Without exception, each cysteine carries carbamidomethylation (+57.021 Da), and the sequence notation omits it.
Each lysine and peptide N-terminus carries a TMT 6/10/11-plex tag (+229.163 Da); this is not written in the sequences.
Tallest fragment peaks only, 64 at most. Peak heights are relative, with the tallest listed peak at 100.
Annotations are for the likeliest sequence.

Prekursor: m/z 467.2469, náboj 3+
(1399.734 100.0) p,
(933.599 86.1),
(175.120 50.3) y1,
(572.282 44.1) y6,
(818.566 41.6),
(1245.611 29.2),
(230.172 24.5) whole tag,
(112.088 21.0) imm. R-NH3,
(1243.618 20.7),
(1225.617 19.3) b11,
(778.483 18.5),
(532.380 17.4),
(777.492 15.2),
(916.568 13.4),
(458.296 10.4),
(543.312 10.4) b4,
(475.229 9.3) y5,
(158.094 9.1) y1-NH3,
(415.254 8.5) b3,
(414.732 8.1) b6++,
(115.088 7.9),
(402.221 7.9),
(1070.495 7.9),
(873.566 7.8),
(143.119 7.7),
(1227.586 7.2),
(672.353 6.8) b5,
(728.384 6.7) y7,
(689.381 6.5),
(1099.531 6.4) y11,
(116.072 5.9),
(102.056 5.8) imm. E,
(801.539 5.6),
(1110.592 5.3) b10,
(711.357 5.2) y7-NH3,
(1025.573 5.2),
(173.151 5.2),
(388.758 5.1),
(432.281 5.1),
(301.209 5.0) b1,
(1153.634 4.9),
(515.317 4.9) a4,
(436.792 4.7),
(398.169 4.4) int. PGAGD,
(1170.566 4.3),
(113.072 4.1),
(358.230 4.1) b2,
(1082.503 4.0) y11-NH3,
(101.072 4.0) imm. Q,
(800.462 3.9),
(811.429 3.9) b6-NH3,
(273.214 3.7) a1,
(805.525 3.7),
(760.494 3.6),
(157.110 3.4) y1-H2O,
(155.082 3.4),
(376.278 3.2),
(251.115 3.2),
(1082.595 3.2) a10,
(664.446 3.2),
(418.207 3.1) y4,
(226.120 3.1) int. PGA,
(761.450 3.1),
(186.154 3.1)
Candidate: AGGQERPGAGDR (0.99)
Monoisotopic mass: 1398.7167 Da | Backbone bonds with an ion: 10 of 11 | Protein match: DUF3300 domain-containing protein (H16_A1272, Q0KC59) | Residues: 328-339 | Species: Cupriavidus necator | Measured neutral mass: 1398.719 Da | Stretches of unproven order: A9-G10

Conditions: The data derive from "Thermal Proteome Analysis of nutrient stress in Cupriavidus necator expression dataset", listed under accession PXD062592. This one is from Cupriavidus necator H16. Experimental condition: strain: H16; material: cells. enzyme=trypsin. Analysis was carried out on Q Exactive. Multiply charged fragments may be listed at their singly charged m/z, since the data were charge-deconvoluted.